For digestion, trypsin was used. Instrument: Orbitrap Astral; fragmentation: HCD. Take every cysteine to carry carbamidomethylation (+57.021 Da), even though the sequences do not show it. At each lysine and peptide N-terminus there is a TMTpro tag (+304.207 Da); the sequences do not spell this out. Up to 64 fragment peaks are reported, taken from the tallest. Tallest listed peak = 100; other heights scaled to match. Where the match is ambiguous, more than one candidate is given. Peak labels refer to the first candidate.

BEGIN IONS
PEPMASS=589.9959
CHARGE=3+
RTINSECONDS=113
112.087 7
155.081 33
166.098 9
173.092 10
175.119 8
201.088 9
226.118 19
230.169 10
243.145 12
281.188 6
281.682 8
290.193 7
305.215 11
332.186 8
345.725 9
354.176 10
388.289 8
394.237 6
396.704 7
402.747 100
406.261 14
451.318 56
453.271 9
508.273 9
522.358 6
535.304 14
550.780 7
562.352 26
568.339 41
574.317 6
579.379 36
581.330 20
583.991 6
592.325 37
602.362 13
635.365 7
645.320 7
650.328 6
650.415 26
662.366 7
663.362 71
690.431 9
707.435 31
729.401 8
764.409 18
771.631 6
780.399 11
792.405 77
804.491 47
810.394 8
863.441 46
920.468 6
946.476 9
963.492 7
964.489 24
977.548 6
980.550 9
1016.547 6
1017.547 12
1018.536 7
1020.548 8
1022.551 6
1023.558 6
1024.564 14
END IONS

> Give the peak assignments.
y5++ at 402.747, b5+ at 792.405, b4+ at 663.362, y1+ at 451.318, y5+ at 804.491, b6+ at 863.441, b3+ at 592.325, y2+ at 579.379, int(PG) at 155.081, y4+ at 707.435, y3+ at 650.415, y2-NH3+ at 562.352, b7+ at 964.489, int(PGA) at 226.118, a5+ at 764.409, b2+ at 535.304, b1+ at 406.261, cleaved tag at 305.215, int(PGAQ) at 354.176, int(AT) at 173.092, y6++ at 453.271, int(AE) at 201.088, b7-H2O+ at 946.476, y2-NH3++ at 281.682, a4+ at 635.365, y2++ at 290.193, b3-H2O+ at 574.317, y5-NH3++ at 394.237, precursor-H2O+++ at 583.991

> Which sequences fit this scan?
TEGAEATPGAQK (prob. 99%)